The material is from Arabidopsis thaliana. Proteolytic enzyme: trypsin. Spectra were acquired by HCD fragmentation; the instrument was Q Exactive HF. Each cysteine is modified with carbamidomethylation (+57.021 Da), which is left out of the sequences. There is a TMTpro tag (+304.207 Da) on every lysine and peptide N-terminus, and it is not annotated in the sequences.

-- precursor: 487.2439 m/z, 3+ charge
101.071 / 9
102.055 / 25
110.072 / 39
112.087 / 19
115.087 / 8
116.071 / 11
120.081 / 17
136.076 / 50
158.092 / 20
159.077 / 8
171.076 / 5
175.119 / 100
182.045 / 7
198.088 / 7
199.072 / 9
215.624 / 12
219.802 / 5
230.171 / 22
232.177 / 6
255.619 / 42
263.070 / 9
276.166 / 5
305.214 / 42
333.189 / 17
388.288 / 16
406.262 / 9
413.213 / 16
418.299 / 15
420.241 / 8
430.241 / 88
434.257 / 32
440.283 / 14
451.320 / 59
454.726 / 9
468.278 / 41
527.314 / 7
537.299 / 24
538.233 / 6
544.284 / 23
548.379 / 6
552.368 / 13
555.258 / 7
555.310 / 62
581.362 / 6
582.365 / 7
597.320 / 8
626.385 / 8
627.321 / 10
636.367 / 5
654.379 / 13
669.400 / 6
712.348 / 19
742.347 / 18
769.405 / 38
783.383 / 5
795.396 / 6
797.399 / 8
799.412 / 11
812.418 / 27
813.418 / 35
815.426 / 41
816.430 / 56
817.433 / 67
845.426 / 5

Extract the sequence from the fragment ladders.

Precursor (3+) at m/z 487.2439: neutral mass 1458.710 Da.

y series, reading in from the C-terminus, initial value water plus a proton (19.018):
y1 175.119: +156.101 = R
y2 276.166: +101.047 = T
y3 333.189: +57.023 = G
y4 430.241: +97.052 = P
y5 544.284: +114.043 = N
Last y -> MH+ (whole peptide): 915.43 = a stretch of undetermined residues

b ladder as read from the N-terminus, with a proton (1.007) as the base:
b1 468.278: +467.271 = Y with the terminal +304.21
b2 555.310: +87.032 = S
b3 654.379: +99.069 = V
b4 769.405: +115.026 = D

Between the cleavages of b 769.405 and y 544.284, by the precursor mass: 147.04 = M(+15.99)

YSVDM[Oxidation]NPGTR, calculated mass 1458.710 Da, is the peptide that was matched.

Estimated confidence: confident, 99%
Fragment matches: 112.087 = immonium R-NH3; 136.076 = immonium Y; 158.092 = y1-NH3; 159.077 = GT internal; 175.119 = y1; 215.624 = y4^2; 263.070 = DM[Oxidation] internal; 276.166 = y2; 305.214 = tag ion; 333.189 = y3; 413.213 = y4-NH3; 430.241 = y4; 440.283 = a1; 468.278 = b1; 527.314 = a2; 537.299 = b2-H2O; 544.284 = y5; 555.310 = b2; 626.385 = a3; 627.321 = y6-CH4SO; 636.367 = b3-H2O; 654.379 = b3; 742.347 = y7-CH4SO; 769.405 = b4